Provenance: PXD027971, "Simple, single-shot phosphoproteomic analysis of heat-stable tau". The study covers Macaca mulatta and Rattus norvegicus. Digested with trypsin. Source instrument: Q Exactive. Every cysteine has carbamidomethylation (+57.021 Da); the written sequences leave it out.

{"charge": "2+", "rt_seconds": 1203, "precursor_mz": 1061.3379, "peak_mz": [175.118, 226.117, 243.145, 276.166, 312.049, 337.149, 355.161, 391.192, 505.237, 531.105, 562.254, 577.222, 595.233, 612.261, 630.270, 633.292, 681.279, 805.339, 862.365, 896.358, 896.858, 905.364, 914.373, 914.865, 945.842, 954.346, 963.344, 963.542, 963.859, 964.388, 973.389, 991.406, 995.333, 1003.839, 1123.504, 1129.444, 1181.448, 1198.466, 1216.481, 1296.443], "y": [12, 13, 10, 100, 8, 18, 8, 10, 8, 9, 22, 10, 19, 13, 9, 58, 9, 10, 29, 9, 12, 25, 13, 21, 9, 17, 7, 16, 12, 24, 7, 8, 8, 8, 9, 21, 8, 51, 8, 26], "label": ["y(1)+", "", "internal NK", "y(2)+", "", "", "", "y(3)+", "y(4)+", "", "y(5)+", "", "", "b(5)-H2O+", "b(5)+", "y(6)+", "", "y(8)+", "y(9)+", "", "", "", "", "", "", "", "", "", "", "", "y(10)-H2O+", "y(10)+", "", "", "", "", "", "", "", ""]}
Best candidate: EEENKS[Phospho]S[Phospho]S[Phospho]EGGDAGNDTR (0.98)
Chemical formula: C70H115N24O46P3
Precursor error: +0.1 ppm
Backbone bonds with an ion: 10 of 17
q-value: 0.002
Precursor neutral mass: 2120.661 Da